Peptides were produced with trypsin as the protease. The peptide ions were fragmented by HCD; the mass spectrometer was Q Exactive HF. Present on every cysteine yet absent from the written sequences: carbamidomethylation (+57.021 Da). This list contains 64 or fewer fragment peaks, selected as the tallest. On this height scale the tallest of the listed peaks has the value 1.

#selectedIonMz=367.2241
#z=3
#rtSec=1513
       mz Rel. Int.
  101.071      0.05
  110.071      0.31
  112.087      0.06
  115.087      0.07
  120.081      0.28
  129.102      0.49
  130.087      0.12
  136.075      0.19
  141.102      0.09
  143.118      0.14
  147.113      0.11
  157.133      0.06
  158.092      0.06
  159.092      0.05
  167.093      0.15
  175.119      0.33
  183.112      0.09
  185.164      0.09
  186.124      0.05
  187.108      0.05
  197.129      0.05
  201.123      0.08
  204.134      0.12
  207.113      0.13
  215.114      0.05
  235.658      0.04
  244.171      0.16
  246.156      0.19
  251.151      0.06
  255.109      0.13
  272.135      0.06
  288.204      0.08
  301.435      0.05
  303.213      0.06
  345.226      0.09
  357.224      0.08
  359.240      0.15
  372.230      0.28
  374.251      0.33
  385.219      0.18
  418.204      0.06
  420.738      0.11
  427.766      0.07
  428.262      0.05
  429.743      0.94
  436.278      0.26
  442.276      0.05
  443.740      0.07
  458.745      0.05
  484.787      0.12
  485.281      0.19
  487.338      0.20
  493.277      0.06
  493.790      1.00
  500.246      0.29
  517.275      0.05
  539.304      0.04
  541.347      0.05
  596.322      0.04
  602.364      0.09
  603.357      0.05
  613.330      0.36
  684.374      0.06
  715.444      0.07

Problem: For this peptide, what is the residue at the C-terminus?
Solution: Residue: lysine (K).

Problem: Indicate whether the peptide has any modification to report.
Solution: No modification to report.

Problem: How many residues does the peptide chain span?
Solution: It contains 9 residues.

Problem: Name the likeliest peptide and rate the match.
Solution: LDRLDLARK, very strong

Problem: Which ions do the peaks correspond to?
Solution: 112.087 [imm(R-NH3)]; 129.102 [y1-H2O]; 130.087 [y1-NH3]; 147.113 [y1]; 201.123 [a2]; 235.658 [y4-NH3²⁺]; 244.171 [y4²⁺]; 303.213 [y2]; 357.224 [a3]; 374.251 [y3]; 385.219 [b3]; 427.766 [y7-NH3²⁺]; 436.278 [y7²⁺]; 484.787 [y8-H2O²⁺]; 485.281 [y8-NH3²⁺]; 487.338 [y4]; 493.790 [y8²⁺]; 500.246 [int. DRLD]; 602.364 [y5]; 613.330 [b5]; 715.444 [y6]